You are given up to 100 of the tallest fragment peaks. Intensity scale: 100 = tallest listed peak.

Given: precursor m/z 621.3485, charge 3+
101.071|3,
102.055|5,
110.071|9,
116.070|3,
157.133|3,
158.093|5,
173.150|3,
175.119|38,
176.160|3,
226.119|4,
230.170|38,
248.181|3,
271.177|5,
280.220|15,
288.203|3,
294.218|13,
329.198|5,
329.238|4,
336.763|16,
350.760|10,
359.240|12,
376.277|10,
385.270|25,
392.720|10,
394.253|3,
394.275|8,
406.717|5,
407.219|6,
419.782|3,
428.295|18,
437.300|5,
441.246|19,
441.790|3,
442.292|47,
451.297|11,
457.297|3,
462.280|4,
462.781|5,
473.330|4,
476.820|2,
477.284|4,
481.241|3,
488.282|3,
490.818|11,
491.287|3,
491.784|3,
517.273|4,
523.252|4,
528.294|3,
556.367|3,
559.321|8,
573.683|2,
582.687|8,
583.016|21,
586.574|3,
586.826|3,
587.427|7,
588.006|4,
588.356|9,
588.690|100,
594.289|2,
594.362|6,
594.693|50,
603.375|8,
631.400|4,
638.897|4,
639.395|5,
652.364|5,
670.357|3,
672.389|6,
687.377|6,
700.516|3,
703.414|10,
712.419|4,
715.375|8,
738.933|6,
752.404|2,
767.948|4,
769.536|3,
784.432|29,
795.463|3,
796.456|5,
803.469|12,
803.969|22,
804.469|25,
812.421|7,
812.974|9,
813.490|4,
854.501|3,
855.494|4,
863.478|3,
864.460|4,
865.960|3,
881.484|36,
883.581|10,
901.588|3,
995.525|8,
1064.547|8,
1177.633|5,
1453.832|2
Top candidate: [TMT6plex]-K[TMT6plex]LS[Phospho]NPPQAEAIR - 0.99
Monoisotopic mass: 1861.0228 Da; Error: +0.4 ppm; Bond coverage: 11 of 11; Protein match: N-lysine methyltransferase SMYD2 (Smyd2, Q7M6Z3); Protein positions: 281-292; Species: Rattus norvegicus; Measured neutral mass: 1861.024 Da; Order not shown by the fragments: none
Marked peaks: Q immonium = 101.071; E immonium = 102.055; y1-NH3 = 158.093; y1 = 175.119; internal PQ = 226.119; tag ion = 230.170; y2-NH3 = 271.177; y2 = 288.203; b1^2 = 294.218; b2^2 = 350.760; y3 = 359.240; b3-H3PO4^2 = 385.270; y7^2 = 392.720; y8^2 = 441.246; b4-H3PO4^2 = 442.292; y4 = 488.282; b5-H3PO4^2 = 490.818; internal PPQAE = 523.252; y5 = 559.321; b1 = 587.427; p-H3PO4^3 = 588.690; internal PPQAEA = 594.289; b7-H3PO4^2 = 603.375; b8-H3PO4^2 = 638.897; b8-H3PO4^2 13C = 639.395; b7^2 = 652.364; y6-NH3 = 670.357; y6 = 687.377; b2 = 700.516; b9-H3PO4^2 = 703.414; b10-H3PO4^2 = 738.933; b9^2 = 752.404; b3-H3PO4 = 769.536; y7 = 784.432; y8-H2O = 863.478; y8-NH3 = 864.460; y8 = 881.484; b4-H3PO4 = 883.581; y9 = 995.525; y10-H3PO4 = 1064.547; y11-H3PO4 = 1177.633

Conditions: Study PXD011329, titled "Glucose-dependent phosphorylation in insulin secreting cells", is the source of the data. organism=Rattus norvegicus. Sample conditions: strain: INS-1E; material: cell lysate; medium: Krebs-Ringer bicarbonate HEPES buffer; extract: TiO2 phosphopeptide-enriched; multiplexed conditions: high glucose 16.7 mM and low glucose 2.5 mM at 5, 30 and 60 min. Proteolysis: trypsin. Instrument of acquisition: LTQ Orbitrap Elite.